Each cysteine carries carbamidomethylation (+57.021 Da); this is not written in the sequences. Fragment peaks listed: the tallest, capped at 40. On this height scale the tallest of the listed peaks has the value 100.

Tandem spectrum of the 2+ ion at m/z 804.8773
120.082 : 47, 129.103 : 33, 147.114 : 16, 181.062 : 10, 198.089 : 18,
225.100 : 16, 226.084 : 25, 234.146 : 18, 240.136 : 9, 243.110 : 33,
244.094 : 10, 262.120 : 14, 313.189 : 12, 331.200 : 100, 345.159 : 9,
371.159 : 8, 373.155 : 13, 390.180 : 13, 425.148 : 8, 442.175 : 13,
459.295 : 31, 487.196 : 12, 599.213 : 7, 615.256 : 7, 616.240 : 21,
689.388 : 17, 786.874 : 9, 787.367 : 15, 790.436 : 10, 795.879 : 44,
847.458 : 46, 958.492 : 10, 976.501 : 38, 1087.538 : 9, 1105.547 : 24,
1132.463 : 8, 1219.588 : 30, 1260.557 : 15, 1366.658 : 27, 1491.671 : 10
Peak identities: 147.114 (y1) | 234.146 (y2) | 331.200 (y3) | 459.295 (y4) | 689.388 (y6) | 790.436 (y7) | 847.458 (y8) | 976.501 (y9) | 1105.547 (y10) | 1219.588 (y11) | 1366.658 (y12) | 243.110 (b2) | 390.180 (b3) | 129.103 (y1-H2O) | 313.189 (y3-H2O) | 958.492 (y9-H2O) | 1087.538 (y10-H2O) | 225.100 (b2-H2O) | 226.084 (b2-NH3) | 373.155 (b3-NH3) | 487.196 (b4-NH3) | 615.256 (b5-H2O) | 616.240 (b5-NH3) | 1132.463 (b10-H2O) | 1260.557 (b11-H2O) | 795.879 (p-H2O²⁺) | 244.094 (NE internal) | 262.120 (NF internal) | 120.082 (immonium F)
Proposed sequence: QNFNEEGTTEKPSK
Conf.: high
Runners-up: none found
PTMs: none | Chemical formula: C67H105N19O27 | Monoisotopic mass: 1607.7427 Da | Precursor error: -1.7 ppm | Intensity explained: 86% | Cleavages seen: 11 of 13 | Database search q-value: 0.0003 | Neutral mass: 1607.740 Da | Specificity: one end was not made by the enzyme | Stretches of unproven order: Q1-N2, T9-E10

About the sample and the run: The sample was digested using trypsin. Mass spectrometer: Orbitrap Exploris 480. Fragmentation method: HCD.